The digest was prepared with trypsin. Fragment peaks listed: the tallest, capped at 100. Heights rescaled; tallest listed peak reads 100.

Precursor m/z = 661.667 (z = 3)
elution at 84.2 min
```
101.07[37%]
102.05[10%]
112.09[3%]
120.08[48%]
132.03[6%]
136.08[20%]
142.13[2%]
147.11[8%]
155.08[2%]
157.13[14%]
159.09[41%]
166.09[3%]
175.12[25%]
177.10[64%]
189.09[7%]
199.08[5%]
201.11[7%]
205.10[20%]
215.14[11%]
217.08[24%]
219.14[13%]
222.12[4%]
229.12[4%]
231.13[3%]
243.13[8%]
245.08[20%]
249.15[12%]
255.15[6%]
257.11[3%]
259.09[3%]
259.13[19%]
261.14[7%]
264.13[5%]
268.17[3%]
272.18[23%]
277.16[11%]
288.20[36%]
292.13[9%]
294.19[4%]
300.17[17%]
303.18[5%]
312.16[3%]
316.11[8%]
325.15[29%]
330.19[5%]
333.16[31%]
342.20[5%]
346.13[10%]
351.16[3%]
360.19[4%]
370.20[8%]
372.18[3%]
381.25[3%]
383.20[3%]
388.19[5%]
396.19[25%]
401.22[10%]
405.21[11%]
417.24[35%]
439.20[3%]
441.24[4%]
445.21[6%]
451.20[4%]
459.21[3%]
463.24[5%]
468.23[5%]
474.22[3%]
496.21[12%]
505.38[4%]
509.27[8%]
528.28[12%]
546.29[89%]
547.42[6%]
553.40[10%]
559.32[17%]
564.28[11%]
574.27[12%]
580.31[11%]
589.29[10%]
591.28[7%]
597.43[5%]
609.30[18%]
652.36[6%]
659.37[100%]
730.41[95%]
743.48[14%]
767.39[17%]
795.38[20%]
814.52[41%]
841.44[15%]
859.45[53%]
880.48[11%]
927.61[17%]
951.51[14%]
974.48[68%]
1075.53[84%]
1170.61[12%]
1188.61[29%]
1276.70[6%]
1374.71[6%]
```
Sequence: GFQYLWLTDEALEELR 99%
Modified residues: none; Theoretical neutral mass: 1981.9785 Da; Matched intensity: 68%; Bond coverage: 12 of 15; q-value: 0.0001; Measured neutral mass: 1981.979 Da
Marked peaks: 659.37 = y5+; 730.41 = y6+; 546.29 = y4+; 1075.53 = y9+; 974.48 = y8+; 177.10 = a2+; 859.45 = y7+; 120.08 = F immonium; 159.09 = W immonium; 101.07 = Q immonium; 288.20 = y2+; 333.16 = b3+; 1188.61 = y10+; 175.12 = y1+; 217.08 = internal-TD; 272.18 = internal-LW-CO; 205.10 = b2+; 245.08 = internal-DE; 795.38 = b6+; 136.08 = Y immonium; 609.30 = b5+; 767.39 = a6+; 300.17 = internal-LW; 841.44 = y7-H2O+; 528.28 = y4-H2O+; 1170.61 = y10-H2O+; 405.21 = internal-QYL; 215.14 = internal-LT; 277.16 = internal-YL; 401.22 = internal-WLT; 292.13 = internal-QY; 243.13 = internal-LE; 316.11 = internal-DEA; 189.09 = internal-TD-CO; 264.13 = internal-QY-CO; 330.19 = y5++; 439.20 = internal-FQY; 259.09 = internal-EE; 459.21 = internal-LTDE; 372.18 = internal-LEE; 112.09 = R-NH3 immonium